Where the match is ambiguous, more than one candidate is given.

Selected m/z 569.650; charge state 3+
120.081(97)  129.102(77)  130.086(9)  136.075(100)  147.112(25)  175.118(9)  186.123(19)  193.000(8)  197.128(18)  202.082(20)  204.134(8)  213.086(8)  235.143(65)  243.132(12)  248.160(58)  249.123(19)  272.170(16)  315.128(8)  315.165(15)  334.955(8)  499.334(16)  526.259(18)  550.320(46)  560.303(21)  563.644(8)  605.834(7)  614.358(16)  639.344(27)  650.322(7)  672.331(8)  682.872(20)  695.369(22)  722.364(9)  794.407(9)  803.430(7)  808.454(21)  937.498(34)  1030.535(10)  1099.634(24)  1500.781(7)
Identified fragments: y1 (147.112) | y2 (248.160) | y6 (695.369) | y7 (808.454) | y8 (937.498) | y12++ (682.872) | y1-H2O (129.102) | y1-NH3 (130.086) | b2-NH3 (213.086) | b5-H2O (526.259) | b6-H2O (639.344) | prec-H2O+++ (563.644) | ISN internal (315.165) | immonium F (120.081)
Interpretation: QTISNLLEIGKFDTK (confidence 90%)
Molecular formula: C76H127N19O25 | Explained intensity: 47% | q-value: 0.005 | Source protein: Palmitoyltransferase AKR1 (AKR1, P39010) | Protein positions: 455-469 | Protein's organism: Saccharomyces cerevisiae | Measured neutral mass: 1705.928 Da

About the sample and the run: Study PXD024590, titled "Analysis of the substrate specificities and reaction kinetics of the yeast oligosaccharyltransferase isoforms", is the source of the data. Species of origin: Saccharomyces cerevisiae. The proteins were cleaved with trypsin. The mass spectrometer used was Q Exactive, with HCD as the fragmentation method.